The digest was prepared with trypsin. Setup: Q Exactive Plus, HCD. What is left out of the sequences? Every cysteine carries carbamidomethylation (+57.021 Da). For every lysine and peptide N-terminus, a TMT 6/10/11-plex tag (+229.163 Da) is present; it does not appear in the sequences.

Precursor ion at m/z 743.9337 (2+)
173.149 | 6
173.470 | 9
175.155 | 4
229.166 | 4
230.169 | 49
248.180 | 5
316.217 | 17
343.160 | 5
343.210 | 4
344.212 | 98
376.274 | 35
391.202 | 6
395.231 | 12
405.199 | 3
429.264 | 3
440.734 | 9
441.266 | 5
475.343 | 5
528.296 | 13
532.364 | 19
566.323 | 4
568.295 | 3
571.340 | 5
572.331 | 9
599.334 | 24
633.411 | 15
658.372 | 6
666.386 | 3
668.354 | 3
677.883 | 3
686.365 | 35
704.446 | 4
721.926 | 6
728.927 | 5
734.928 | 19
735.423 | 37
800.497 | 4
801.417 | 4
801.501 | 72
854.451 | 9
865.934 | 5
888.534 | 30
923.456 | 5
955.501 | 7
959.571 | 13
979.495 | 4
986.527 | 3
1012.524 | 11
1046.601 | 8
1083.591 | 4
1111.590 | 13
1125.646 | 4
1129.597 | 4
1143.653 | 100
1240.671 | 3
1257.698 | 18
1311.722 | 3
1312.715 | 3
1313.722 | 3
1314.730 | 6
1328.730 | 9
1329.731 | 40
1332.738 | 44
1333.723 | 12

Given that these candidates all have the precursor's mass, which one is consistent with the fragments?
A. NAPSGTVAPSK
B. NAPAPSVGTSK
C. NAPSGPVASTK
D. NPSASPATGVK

Option D.

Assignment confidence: 0.99
Fragment annotation: intact tag (230.169), a1 (316.217), PSAS internal (343.160), b1 (344.212), y1 (376.274), b2 (441.266), y2 (475.343), b3 (528.296), y3 (532.364), a4 (571.340), y10^2 (572.331), b4 (599.334), y4 (633.411), a5 (658.372), b5-18 (668.354), b5 (686.365), y5 (704.446), parent-18^2 (734.928), parent-17^2 (735.423), y6 (801.501), b7 (854.451), y7 (888.534), b8 (955.501), y8 (959.571), b9 (1012.524), y9 (1046.601), a10 (1083.591), b10 (1111.590), y10-18 (1125.646), y10 (1143.653)